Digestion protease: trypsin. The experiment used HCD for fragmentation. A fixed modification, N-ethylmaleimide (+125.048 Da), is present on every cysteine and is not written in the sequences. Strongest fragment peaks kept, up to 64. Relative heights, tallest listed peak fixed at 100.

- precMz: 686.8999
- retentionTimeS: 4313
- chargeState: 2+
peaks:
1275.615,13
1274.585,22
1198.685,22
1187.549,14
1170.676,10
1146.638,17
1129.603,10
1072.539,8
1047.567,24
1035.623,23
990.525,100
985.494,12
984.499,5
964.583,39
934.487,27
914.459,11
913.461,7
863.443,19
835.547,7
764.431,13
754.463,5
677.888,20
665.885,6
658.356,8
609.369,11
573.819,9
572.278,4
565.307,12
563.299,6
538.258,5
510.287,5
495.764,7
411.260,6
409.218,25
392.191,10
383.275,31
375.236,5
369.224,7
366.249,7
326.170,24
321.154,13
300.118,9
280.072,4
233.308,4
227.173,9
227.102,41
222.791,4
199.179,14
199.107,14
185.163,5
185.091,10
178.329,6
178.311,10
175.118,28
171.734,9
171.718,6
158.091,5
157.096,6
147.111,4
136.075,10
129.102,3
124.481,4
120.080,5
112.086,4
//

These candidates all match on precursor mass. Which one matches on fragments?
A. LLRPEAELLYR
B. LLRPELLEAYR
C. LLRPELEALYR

The answer is B.

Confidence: 0.99
Peak identities: y8+ = 990.525 | int(PE) = 227.102 | b8+ = 964.583 | b3+ = 383.275 | y1+ = 175.118 | y3+ = 409.218 | y5++ = 326.170 | b9+ = 1035.623 | b10+ = 1198.685 | precursor-H2O++ = 677.888 | y9+ = 1146.638 | a2+ = 199.179 | int(PE-CO) = 199.107 | y2-NH3+ = 321.154 | y6+ = 764.431 | y9-NH3++ = 565.307 | b5+ = 609.369 | y9-NH3+ = 1129.603 | immonium Y = 136.075 | y3-NH3+ = 392.191 | b2+ = 227.173 | y9++ = 573.819 | b7+ = 835.547 | y8++ = 495.764 | b3-NH3+ = 366.249 | y1-NH3+ = 158.091 | y4+ = 538.258 | immonium R-NH3 = 112.086